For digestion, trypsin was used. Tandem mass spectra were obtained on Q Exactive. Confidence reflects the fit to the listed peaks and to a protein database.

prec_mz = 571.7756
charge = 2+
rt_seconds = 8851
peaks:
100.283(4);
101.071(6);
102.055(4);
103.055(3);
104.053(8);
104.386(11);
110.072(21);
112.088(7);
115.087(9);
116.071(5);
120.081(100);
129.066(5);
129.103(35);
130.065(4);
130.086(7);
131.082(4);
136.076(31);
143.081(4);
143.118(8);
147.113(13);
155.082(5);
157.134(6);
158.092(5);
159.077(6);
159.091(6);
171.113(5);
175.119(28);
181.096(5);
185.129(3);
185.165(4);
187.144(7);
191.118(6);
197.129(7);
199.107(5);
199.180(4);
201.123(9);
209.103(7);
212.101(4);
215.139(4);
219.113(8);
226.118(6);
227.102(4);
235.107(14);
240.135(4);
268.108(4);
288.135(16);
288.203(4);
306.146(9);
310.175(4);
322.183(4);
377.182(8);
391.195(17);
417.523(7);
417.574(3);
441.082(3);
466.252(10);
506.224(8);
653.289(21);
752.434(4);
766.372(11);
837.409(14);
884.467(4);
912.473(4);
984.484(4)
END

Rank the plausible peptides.
ASFAIFDSER
Match probability: 0.99

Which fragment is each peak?
102.055 [Imm-E], 112.088 [Imm-R-NH3], 120.081 [Imm-F], 131.082 [a2], 157.134 [int(AI-CO)], 158.092 [y1-NH3], 159.077 [b2], 175.119 [y1], 185.129 [int(AI)], 191.118 [int(FA-CO)], 219.113 [int(FA)], 235.107 [int(SF)], 288.135 [b3-H2O], 306.146 [b3], 377.182 [b4], 391.195 [y3], 506.224 [y4], 653.289 [y5], 766.372 [y6], 837.409 [y7], 984.484 [y8]

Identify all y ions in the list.
y1, y3, y4, y5, y6, y7 and y8.